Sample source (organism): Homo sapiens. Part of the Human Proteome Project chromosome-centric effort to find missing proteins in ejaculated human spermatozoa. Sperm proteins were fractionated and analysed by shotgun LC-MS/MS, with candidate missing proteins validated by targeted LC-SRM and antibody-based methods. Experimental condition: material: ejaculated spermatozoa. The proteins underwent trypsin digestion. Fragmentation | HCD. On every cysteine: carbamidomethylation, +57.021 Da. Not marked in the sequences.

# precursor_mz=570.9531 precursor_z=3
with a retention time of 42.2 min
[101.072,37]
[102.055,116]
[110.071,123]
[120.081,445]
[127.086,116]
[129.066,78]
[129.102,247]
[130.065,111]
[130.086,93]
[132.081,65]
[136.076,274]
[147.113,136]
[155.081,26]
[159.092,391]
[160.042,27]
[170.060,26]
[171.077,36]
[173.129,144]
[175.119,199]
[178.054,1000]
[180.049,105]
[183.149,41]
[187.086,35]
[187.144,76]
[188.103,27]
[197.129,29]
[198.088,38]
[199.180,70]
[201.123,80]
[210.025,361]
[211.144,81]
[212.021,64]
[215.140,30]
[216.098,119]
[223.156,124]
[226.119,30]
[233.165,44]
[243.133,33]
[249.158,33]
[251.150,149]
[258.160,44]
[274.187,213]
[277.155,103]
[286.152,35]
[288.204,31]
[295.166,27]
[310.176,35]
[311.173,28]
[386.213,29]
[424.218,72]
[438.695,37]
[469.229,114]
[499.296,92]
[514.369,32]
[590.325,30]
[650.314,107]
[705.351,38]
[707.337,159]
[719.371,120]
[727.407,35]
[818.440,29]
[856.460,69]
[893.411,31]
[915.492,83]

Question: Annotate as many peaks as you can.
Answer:
- 159.09: imm W
- 136.08: imm Y
- 129.10: y1-H2O
- 707.34: y6
- 251.15: b2
- 147.11: y1
- 223.16: a2
- 110.07: imm H
- 719.37: b6
- 102.06: imm E
- 469.23: int. PLEE
- 650.31: y5
- 130.09: y1-NH3
- 424.22: y3
- 438.70: y7-NH3 2+
- 310.18: y2
- 893.41: y7
- 590.33: b5
- 818.44: b7

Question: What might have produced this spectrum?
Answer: HLPLEEVWGPENYK (confidence 99%)